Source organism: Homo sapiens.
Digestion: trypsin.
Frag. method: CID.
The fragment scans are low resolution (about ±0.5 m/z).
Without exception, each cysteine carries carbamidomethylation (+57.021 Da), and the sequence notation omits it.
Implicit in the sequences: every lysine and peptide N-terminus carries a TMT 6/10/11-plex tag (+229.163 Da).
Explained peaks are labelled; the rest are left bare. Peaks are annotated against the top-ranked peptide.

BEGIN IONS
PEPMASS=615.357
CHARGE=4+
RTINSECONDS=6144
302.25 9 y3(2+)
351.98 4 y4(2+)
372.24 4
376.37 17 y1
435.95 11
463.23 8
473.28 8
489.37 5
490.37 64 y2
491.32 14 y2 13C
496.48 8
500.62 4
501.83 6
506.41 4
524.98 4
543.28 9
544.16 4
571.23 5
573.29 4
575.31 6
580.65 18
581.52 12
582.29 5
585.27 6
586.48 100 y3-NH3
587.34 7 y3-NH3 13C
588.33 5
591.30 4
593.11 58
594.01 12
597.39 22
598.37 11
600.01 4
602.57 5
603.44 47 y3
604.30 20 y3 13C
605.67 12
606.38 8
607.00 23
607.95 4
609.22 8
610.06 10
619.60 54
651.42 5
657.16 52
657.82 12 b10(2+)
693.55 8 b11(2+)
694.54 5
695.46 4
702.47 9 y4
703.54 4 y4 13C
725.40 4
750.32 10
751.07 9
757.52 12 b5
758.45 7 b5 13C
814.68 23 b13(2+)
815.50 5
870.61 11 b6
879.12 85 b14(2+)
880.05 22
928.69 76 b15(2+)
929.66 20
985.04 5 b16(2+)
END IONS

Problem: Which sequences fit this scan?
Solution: LDGEIIPHIPANQEVLNK (confidence 0.99)

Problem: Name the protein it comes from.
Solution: Adenylosuccinate synthetase isozyme 2 (ADSS2, P30520), residues 380 to 397.

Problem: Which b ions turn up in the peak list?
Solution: b5, b6, b10, b11, b13, b14, b15 and b16.